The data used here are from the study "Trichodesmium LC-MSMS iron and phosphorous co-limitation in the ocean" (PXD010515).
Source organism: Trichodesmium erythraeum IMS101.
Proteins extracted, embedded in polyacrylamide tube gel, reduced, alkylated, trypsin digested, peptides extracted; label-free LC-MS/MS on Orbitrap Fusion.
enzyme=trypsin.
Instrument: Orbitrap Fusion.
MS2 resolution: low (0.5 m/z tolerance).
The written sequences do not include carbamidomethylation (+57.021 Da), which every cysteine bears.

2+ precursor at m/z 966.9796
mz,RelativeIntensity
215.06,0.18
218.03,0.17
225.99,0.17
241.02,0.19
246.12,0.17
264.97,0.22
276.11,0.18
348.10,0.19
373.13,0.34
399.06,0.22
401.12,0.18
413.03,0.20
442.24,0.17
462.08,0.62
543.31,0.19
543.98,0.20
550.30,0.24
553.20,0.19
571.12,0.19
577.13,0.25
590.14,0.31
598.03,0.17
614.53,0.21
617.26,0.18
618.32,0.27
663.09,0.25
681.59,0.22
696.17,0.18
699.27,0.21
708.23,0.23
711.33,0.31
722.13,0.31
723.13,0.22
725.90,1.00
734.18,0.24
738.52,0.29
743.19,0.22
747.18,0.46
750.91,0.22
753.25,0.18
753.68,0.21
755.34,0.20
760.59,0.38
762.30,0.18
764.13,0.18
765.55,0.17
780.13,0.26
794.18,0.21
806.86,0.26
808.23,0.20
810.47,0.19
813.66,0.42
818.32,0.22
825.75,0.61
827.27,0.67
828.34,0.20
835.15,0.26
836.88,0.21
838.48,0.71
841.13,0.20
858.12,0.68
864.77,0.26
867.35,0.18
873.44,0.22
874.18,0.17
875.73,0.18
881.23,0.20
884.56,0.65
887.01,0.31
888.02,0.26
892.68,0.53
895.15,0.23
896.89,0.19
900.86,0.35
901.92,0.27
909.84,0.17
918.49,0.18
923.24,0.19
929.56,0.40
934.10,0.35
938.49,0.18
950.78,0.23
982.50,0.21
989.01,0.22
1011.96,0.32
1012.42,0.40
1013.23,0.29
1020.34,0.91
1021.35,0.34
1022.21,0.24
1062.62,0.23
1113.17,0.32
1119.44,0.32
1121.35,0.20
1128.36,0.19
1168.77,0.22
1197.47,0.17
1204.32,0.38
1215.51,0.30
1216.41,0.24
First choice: DRELGIQAEIEETTSNK (high)
Modified residues: none
Mass error: +0.5 ppm
Bond coverage: 7 of 16
Protein match: ATPase AAA-2 (Tery_3380, Q10Z43)
Organism: Trichodesmium erythraeum
Observed mass: 1931.945 Da
Identified fragments: 1012.42 [b9], 373.13 [a3], 1013.23 [b9 iso1], 550.30 [y5], 1121.35 [y10], 808.23 [y7], 543.31 [a5], 348.10 [y3], 571.12 [b5], 553.20 [b5-18], 401.12 [b3]